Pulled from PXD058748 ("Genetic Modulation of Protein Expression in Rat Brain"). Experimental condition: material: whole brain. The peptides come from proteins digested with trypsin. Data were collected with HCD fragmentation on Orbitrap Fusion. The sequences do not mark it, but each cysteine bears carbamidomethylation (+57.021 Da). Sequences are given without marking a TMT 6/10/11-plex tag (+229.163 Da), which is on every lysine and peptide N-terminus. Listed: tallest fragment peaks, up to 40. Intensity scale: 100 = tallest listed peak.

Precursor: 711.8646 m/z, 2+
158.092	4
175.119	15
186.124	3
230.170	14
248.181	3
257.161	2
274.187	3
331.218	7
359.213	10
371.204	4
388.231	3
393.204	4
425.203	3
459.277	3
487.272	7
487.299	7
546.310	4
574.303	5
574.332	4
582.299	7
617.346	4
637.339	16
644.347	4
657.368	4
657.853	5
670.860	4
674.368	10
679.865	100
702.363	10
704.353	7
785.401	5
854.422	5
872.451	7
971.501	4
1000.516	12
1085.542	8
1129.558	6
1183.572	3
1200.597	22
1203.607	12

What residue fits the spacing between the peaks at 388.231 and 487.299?
Gap: 99.068 | Match: valine (V) | Residue mass: 99.068

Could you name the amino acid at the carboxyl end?
Arginine (R).

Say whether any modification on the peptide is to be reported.
Yes, it carries oxidation on M5.

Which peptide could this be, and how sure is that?
EQSQM[Oxidation]SVNVR
Chance of being right: 99%
Other contenders: -

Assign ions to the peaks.
175.119 y1+, 274.187 y2+, 388.231 y3+, 487.299 y4+, 574.332 y5+, 359.213 b1+, 487.272 b2+, 574.303 b3+, 702.363 b4+, 158.092 y1-NH3+, 257.161 y2-NH3+, 371.204 y3-NH3+, 657.368 y6-CH4SO+, 1000.516 y9-CH4SO+, 785.401 b5-CH4SO+, 971.501 b7-CH4SO+, 1085.542 b8-CH4SO+, 331.218 a1+, 459.277 a2+, 546.310 a3+, 674.368 a4+, 679.865 precursor-CH4SO++, 230.170 cleaved tag